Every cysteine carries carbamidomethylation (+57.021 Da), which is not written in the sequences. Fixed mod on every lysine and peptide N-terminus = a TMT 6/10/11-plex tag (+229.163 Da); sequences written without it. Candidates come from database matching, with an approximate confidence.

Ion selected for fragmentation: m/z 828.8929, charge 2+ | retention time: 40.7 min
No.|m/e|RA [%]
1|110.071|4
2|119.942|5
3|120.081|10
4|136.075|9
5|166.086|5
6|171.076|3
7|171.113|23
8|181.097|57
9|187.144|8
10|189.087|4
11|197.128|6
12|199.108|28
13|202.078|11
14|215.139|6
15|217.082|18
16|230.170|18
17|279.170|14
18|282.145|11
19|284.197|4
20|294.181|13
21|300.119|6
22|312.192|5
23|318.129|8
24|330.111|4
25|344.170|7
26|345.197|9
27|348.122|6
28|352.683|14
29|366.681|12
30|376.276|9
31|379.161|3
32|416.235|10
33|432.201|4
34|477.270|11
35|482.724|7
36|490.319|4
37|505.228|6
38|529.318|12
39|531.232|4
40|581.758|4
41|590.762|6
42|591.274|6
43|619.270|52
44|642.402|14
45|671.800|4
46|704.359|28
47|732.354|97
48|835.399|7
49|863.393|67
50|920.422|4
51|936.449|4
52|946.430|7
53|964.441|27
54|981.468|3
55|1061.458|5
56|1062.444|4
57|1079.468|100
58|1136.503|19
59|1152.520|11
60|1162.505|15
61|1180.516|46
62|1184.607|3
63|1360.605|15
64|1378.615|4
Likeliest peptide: DCNIMTDTPTIF
Match confidence: 99%
Mods: only the fixed ones | Elemental formula: C68[13C]4H114N15[15N]O24S2 | Calculated mass: 1655.7738 Da | Bonds covered: 10 of 11 | Measured neutral mass: 1655.771 Da | Peptide ends: one end was not made by the enzyme
What each peak is:
mz,ion
166.086,y1
279.170,y2
477.270,y4
345.197,b1
505.228,b2
619.270,b3
732.354,b4
863.393,b5
964.441,b6
1079.468,b7
1180.516,b8
1378.615,b10
946.430,b6-18
1061.458,b7-18
1062.444,b7-17
1162.505,b8-18
1360.605,b10-18
591.274,a3
704.359,a4
835.399,a5
936.449,a6
1152.520,a8
171.113,internal TP-28
181.097,internal TP-18
187.144,internal TI-28
189.087,internal TD-28
197.128,internal TI-18
199.108,internal TP
215.139,internal TI
217.082,internal TD
294.181,internal PTI-18
300.119,internal TDT-18
312.192,internal PTI
318.129,internal TDT
330.111,internal MTD-18
348.122,internal MTD
120.081,F immonium
230.170,tag ion

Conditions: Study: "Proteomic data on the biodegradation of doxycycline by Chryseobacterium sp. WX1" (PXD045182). organism=Chryseobacterium sp. P567. Experimental condition: strain: WX1; material: cells; time: 24 h; medium: doxycycline degradation medium. Proteins were proteolysed with trypsin. Spectra were acquired by HCD fragmentation; the instrument was Orbitrap Exploris 480.